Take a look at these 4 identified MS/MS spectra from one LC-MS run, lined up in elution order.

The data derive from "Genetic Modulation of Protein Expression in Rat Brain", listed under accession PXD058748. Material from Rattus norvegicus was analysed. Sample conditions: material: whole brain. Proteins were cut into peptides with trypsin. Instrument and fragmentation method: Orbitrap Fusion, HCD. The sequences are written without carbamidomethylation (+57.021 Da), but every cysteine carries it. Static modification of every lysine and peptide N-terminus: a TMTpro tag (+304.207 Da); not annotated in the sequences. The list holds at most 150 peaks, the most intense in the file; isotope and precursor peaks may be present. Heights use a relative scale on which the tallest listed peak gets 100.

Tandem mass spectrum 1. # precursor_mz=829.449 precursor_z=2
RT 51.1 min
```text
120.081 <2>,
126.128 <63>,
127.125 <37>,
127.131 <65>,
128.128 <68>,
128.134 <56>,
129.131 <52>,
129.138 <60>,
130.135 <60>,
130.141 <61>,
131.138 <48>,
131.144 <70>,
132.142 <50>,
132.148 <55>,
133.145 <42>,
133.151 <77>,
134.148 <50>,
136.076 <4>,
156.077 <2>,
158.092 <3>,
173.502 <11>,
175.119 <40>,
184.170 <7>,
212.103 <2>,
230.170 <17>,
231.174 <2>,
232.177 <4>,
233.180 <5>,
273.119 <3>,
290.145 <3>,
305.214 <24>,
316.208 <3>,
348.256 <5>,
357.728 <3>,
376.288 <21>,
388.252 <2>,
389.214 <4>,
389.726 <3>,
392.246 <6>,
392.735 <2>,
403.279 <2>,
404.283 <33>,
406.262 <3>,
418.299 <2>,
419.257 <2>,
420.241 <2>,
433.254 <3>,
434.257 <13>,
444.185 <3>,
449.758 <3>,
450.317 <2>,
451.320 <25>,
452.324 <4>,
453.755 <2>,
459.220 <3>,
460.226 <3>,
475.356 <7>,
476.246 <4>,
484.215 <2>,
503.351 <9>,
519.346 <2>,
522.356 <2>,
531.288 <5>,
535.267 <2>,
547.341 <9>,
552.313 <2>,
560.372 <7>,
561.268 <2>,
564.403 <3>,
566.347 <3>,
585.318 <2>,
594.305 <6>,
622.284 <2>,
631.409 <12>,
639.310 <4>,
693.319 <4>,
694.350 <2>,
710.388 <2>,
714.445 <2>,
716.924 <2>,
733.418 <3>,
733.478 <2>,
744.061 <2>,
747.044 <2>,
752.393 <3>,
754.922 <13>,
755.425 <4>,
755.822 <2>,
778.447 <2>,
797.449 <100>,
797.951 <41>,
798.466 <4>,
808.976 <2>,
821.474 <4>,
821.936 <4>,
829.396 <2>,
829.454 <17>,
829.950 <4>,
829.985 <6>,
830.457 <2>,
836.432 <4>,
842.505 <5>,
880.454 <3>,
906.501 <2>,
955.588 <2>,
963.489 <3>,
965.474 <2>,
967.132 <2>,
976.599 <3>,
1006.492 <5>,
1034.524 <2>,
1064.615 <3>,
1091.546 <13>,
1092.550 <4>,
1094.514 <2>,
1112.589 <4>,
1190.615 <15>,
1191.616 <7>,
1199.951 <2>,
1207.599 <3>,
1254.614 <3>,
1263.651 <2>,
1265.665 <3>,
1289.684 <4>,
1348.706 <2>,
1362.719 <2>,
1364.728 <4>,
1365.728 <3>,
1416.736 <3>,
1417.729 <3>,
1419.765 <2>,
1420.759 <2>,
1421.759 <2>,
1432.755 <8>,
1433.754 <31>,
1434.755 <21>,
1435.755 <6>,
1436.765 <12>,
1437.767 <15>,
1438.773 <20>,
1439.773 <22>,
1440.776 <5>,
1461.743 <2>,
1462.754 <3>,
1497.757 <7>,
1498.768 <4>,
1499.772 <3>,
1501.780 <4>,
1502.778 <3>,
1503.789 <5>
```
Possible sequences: {"VVGAM(+15.99)QLYSVDR": "99%"}
Elemental formula: C66[13C]7H121N17[15N]2O22S
Assignments:
797.449,parent-CH4SO(2+)
133.151,tag reporter
131.144,tag reporter
128.128,tag reporter
127.131,tag reporter
126.128,tag reporter
130.141,tag reporter
129.138,tag reporter
130.135,tag reporter
128.134,tag reporter
132.148,tag reporter
129.131,tag reporter
132.142,tag reporter
134.148,tag reporter
131.138,tag reporter
133.145,tag reporter
797.951,parent-CH4SO(2+) M+1
175.119,y1
127.125,tag reporter
404.283,b1
305.214,tag ion
376.288,a1
829.454,parent(2+)
1190.615,y11-CH4SO
1091.546,y10-CH4SO
631.409,b4
503.351,b2
1191.616,y11-CH4SO M+1
475.356,a2
560.372,b3
842.505,b6-CH4SO
829.950,parent(2+) M+1
389.214,y3
476.246,y4
136.076,imm. Y
1092.550,y10-CH4SO M+1
639.310,y5
1254.614,y11
880.454,y7
459.220,y4-NH3
158.092,y1-NH3
752.393,y6
273.119,y2-NH3
290.145,y2
963.489,y8-CH4SO
714.445,b5-CH4SO
955.588,b7-CH4SO
906.501,b6
1034.524,y9-CH4SO
778.447,b5
830.457,parent(2+) M+2
622.284,y5-NH3
Probable second peptide in the scan: SSDLEEELK (2+), giving y1 451.320, y2 564.403, b3 594.305, b5 836.432, b6 965.474, y6 1064.615, b7 1094.514, b8 1207.599

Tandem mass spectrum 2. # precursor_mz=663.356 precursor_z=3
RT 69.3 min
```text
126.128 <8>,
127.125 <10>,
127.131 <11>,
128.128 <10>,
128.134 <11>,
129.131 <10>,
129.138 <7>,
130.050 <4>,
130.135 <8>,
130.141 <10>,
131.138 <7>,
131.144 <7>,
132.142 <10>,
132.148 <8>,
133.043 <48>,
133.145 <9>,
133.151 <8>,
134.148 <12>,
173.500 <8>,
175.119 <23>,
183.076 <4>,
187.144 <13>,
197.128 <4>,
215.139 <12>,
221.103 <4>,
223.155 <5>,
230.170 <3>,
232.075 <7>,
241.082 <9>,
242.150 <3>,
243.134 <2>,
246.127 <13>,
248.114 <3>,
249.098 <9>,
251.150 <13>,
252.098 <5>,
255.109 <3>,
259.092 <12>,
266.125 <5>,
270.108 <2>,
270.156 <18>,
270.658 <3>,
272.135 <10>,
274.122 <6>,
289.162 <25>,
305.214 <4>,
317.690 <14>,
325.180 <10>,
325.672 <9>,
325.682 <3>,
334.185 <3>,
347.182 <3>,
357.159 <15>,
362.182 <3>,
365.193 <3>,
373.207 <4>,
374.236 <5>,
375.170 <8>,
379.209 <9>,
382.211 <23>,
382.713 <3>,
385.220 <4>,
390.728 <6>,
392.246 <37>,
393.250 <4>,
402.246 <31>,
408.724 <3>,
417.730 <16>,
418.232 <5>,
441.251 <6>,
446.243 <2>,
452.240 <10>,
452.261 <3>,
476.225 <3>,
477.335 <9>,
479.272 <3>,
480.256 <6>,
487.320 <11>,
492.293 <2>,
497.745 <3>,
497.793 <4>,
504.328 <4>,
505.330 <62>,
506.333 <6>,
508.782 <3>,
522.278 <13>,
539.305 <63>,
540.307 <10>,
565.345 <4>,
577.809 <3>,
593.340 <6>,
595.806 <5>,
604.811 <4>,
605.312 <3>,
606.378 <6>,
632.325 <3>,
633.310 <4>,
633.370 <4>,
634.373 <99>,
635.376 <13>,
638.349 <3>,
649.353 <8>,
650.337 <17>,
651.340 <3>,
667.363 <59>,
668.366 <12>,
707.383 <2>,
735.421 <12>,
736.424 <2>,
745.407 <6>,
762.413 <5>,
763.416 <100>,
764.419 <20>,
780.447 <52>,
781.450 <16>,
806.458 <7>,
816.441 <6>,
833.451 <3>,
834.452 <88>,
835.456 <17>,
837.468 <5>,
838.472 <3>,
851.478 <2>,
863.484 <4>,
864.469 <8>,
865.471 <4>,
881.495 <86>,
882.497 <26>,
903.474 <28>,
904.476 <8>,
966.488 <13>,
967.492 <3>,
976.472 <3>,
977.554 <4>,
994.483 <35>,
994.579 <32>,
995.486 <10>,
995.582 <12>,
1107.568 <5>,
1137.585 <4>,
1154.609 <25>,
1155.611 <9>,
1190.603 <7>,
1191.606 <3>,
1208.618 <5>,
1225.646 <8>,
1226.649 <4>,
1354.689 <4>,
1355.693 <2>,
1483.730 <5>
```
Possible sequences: {"SIEEACLTLQHLNR": "99%"}
Elemental formula: C78[13C]7H143N23[15N]2O27S
Assignments:
763.416,b4
634.373,b3
834.452,b5
881.495,y7
539.305,y4
505.330,b2
667.363,y5
780.447,y6
133.043,imm. C(cam)
392.246,b1
994.483,b6
994.579,y8
402.246,y3
882.497,y7 M+1
289.162,y2
1154.609,y9
175.119,y1
382.211,y6-NH3(2+)
764.419,b4 M+1
270.156,y4(2+)
650.337,y5-NH3
835.456,b5 M+1
781.450,y6 M+1
357.159,internal-CLT-H2O
522.278,y4-NH3
187.144,internal-LT-CO
251.150,internal-HL
635.376,b3 M+1
966.488,a6
246.127,internal-CL-CO
735.421,a4
259.092,internal-EE
995.582,y8 M+1
668.366,y5 M+1
134.148,tag reporter
215.139,internal-LT
487.320,b2-H2O
128.134,tag reporter
127.131,tag reporter
132.142,tag reporter
127.125,tag reporter
128.128,tag reporter
272.135,y2-NH3
540.307,y4 M+1
129.131,tag reporter
995.486,b6 M+1
130.141,tag reporter
477.335,a2
241.082,internal-EE-H2O
133.145,tag reporter
325.672,y5-NH3(2+)
379.209,internal-LQH
1155.611,y9 M+1
1225.646,y10
133.151,tag reporter
864.469,y7-NH3
132.148,tag reporter
126.128,tag reporter
130.135,tag reporter
375.170,internal-CLT
806.458,a5
131.138,tag reporter
129.138,tag reporter
232.075,internal-AC
131.144,tag reporter
1190.603,b8-H2O
506.333,b2 M+1
480.256,internal-TLQH
441.251,y7(2+)
390.728,y6(2+)
606.378,a3
816.441,b5-H2O
274.122,internal-CL
745.407,b4-H2O
223.155,internal-HL-CO
1107.568,b7
1208.618,b8
1483.730,y12
266.125,internal-QH
604.811,y10-NH3(2+)
1137.585,y9-NH3
305.214,tag ion
977.554,y8-NH3
865.471,y7-NH3 M+1
385.220,y3-NH3
1354.689,y11
1226.649,y10 M+1
863.484,y7-H2O
497.793,y8(2+)
197.128,internal-LT-H2O
393.250,b1 M+1
651.340,y5-NH3 M+1
577.809,y9(2+)
976.472,b6-H2O
242.150,internal-LQ
605.312,y10-NH3(2+) M+1
1191.606,b8-H2O M+1
382.713,y6-NH3(2+) M+1
365.193,internal-HLN
334.185,y5(2+)
270.658,y4(2+) M+1
967.492,a6 M+1
1355.693,y11 M+1
243.134,internal-IE
492.293,internal-LQHL
736.424,a4 M+1

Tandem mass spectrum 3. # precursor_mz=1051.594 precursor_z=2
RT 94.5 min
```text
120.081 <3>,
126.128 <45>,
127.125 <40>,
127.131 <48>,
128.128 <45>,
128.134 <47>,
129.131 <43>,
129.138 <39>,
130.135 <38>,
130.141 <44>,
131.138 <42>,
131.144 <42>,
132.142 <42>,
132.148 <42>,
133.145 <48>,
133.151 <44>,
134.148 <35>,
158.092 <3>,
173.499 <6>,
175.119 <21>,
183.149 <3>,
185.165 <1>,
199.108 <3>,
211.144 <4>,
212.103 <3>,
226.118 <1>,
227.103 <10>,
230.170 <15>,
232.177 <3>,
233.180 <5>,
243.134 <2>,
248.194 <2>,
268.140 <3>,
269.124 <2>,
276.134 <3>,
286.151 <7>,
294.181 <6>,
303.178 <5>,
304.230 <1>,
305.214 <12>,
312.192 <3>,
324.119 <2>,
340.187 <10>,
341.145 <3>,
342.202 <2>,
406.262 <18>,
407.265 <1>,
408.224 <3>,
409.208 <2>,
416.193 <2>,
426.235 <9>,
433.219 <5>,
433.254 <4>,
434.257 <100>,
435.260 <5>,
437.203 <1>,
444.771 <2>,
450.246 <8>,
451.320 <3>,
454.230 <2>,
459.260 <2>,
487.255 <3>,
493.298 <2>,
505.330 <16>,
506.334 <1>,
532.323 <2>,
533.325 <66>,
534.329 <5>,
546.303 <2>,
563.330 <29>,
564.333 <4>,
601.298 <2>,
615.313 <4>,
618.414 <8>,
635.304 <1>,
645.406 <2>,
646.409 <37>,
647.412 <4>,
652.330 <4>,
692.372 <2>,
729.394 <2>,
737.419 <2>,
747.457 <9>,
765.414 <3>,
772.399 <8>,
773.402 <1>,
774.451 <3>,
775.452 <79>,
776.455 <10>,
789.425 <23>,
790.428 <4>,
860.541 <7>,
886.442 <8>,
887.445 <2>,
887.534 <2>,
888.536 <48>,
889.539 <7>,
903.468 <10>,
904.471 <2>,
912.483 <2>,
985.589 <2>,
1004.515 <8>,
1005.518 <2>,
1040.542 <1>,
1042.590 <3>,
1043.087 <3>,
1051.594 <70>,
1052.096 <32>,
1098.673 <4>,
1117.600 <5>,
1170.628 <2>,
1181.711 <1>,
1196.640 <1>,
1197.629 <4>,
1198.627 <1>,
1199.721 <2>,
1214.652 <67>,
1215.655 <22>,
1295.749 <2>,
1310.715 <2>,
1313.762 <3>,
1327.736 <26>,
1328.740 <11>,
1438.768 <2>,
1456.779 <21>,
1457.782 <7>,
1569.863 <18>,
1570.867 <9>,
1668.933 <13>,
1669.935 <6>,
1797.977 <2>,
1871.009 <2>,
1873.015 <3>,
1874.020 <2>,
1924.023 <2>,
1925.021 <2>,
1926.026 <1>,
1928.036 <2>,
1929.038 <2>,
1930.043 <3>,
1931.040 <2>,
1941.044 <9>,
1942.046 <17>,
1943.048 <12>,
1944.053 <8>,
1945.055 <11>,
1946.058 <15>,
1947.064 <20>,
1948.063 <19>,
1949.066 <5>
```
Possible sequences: {"EVIELPLTNPELFQR": "99%"}
Elemental formula: C90[13C]7H157N21[15N]2O28
Assignments:
434.257,b1
775.452,b4
1051.594,parent(2+)
1214.652,y10
533.325,b2
888.536,b5
133.145,tag reporter
127.131,tag reporter
128.134,tag reporter
126.128,tag reporter
128.128,tag reporter
133.151,tag reporter
130.141,tag reporter
129.131,tag reporter
131.144,tag reporter
131.138,tag reporter
132.148,tag reporter
132.142,tag reporter
127.125,tag reporter
129.138,tag reporter
130.135,tag reporter
646.409,b3
134.148,tag reporter
1052.096,parent(2+) M+1
563.330,y4
1327.736,y11
789.425,y6
1215.655,y10 M+1
1456.779,y12
175.119,y1
1569.863,y13
406.262,a1
505.330,a2
1668.933,y14
305.214,tag ion
1328.740,y11 M+1
776.455,b4 M+1
227.103,internal-PE
903.468,y7
340.187,internal-ELP
426.235,internal-PLTN
1570.867,y13 M+1
747.457,a4
772.399,y6-NH3
450.246,y3
618.414,a3
886.442,y7-NH3
1004.515,y8
286.151,y2-NH3
889.539,b5 M+1
1457.782,y12 M+1
860.541,a5
294.181,internal-PLT-H2O
1669.935,y14 M+1
433.219,y3-NH3
303.178,y2
435.260,b1 M+1
1117.600,y9
534.329,b2 M+1
1197.629,y10-NH3
1098.673,b7
615.313,internal-PELFQ
647.412,b3 M+1
211.144,internal-LP
652.330,internal-PLTNPE
790.428,y6 M+1
564.333,y4 M+1
120.081,imm. F
183.149,internal-LP-CO
276.134,internal-FQ
341.145,internal-NPE
158.092,y1-NH3
199.108,internal-PE-CO
212.103,internal-NP
312.192,internal-PLT
1313.762,b9
1042.590,parent-H2O(2+)
1043.087,parent-H2O(2+) M+1
487.255,internal-PELF
1438.768,y12-H2O
1005.518,y8 M+1
454.230,internal-NPEL
342.202,internal-VIE
985.589,b6
904.471,y7 M+1
887.445,y7-NH3 M+1
243.134,internal-IE
546.303,y4-NH3
1199.721,b8
1295.749,b9-H2O
1310.715,y11-NH3
692.372,y5
506.334,a2 M+1
1181.711,b8-H2O
773.402,y6-NH3 M+1
1196.640,y10-H2O
1198.627,y10-NH3 M+1
407.265,a1 M+1

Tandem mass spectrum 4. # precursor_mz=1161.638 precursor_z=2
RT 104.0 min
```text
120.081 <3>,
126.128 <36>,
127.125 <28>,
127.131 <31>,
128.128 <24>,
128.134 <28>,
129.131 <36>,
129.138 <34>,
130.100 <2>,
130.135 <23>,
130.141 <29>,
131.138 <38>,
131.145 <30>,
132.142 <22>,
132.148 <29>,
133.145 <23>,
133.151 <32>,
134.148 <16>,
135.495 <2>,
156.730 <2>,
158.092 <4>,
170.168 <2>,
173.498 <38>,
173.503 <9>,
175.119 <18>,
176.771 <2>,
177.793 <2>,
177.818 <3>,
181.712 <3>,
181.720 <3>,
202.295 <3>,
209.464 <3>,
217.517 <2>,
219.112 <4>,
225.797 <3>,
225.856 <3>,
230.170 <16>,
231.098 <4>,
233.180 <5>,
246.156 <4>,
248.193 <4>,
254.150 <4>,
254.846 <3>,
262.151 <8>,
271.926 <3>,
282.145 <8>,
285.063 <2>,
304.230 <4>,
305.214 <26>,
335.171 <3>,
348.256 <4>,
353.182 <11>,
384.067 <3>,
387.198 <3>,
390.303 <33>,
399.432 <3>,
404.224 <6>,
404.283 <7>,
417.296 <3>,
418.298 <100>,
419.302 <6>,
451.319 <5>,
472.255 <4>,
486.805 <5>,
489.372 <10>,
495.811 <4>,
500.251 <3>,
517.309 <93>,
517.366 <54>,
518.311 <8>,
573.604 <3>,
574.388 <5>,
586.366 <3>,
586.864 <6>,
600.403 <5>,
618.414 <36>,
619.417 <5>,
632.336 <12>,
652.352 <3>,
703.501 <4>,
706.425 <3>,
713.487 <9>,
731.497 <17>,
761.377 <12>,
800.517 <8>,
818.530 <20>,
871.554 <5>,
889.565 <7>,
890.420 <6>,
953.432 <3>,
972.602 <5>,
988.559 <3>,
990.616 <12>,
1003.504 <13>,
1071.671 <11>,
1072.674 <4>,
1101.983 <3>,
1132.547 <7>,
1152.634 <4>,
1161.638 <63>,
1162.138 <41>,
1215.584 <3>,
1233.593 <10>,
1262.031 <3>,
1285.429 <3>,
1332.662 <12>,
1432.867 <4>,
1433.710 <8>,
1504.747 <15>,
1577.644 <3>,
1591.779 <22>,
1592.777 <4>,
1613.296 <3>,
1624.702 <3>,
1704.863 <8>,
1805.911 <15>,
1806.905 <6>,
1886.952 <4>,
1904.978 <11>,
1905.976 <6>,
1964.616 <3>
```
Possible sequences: {"LVTLSATVTELEEDLGTAR": "99%"}
Elemental formula: C94[13C]7H173N23[15N]2O36
Assignments:
418.298,b1
517.309,y5
1161.638,parent(2+)
517.366,b2
1162.138,parent(2+) M+1
131.138,tag reporter
126.128,tag reporter
618.414,b3
129.131,tag reporter
129.138,tag reporter
390.303,a1
133.151,tag reporter
127.131,tag reporter
131.145,tag reporter
132.148,tag reporter
130.141,tag reporter
128.134,tag reporter
127.125,tag reporter
305.214,tag ion
128.128,tag reporter
130.135,tag reporter
133.145,tag reporter
132.142,tag reporter
1591.779,y15
818.530,b5
175.119,y1
731.497,b4
134.148,tag reporter
1805.911,y17
1504.747,y14
1003.504,y9
632.336,y6
1332.662,y12
990.616,b7
761.377,y7
1904.978,y18
1071.671,b8-H2O
1233.593,y11
489.372,a2
713.487,b4-H2O
800.517,b5-H2O
1704.863,y16
1433.710,y13
518.311,y5 M+1
1132.547,y10
889.565,b6
404.224,y4
419.302,b1 M+1
1806.905,y17 M+1
1905.976,y18 M+1
890.420,y8
972.602,b7-H2O
871.554,b6-H2O
619.417,b3 M+1
600.403,b3-H2O
1072.674,b8-H2O M+1
158.092,y1-NH3
231.098,internal-TE
1152.634,parent-H2O(2+)
703.501,a4
246.156,y2
1432.867,b11
1886.952,y18-H2O
1592.777,y15 M+1
387.198,y4-NH3
1215.584,y11-H2O